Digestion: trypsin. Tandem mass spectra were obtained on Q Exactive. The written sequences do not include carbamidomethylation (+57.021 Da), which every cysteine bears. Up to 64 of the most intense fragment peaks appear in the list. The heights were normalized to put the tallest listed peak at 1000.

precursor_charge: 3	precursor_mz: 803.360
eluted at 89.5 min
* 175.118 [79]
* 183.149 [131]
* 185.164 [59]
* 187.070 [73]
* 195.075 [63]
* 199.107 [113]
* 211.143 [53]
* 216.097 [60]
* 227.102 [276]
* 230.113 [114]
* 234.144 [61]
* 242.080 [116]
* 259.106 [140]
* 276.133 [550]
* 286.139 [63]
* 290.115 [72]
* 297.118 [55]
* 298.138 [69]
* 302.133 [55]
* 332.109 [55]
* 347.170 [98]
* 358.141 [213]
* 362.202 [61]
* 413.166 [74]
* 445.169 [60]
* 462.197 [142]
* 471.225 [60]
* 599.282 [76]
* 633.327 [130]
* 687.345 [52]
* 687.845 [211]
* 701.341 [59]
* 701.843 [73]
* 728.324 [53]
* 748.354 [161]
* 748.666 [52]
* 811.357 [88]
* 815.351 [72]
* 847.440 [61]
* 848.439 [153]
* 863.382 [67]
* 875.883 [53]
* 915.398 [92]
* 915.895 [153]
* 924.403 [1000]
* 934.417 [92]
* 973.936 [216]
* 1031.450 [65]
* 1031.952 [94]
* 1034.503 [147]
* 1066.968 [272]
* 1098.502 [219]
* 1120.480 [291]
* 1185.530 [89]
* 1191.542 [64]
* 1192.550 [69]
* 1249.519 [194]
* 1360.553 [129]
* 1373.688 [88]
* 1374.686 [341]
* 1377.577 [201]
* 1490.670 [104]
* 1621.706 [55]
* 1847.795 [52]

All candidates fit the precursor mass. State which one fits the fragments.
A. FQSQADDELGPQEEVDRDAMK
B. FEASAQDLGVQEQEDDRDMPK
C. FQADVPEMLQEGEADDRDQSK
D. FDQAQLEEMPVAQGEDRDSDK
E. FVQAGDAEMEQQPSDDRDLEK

The answer is C.

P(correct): 99%
Peak identities:
int AD	187.07
int PE-CO	199.11
int QS	216.10
int PE	227.10
y4-H2O^2	230.11
y2	234.14
b2-NH3	259.11
b2	276.13
int ADV	286.14
b3	347.17
int PEM	358.14
y3	362.20
b4-NH3	445.17
b4	462.20
int PEML	471.23
int PEMLQ	599.28
y5	633.33
int PEMLQE	728.32
y6	748.35
y14^2	811.36
y7	863.38
y15^2	875.88
y16-H2O^2	915.40
y16-NH3^2	915.90
y16^2	924.40
y8	934.42
y17^2	973.94
y18^2	1031.45
y18^2 M+1	1031.95
y19^2	1066.97
y10	1120.48
y11	1249.52
y12-NH3	1360.55
y12	1377.58
y13	1490.67
y14	1621.71
y16	1847.80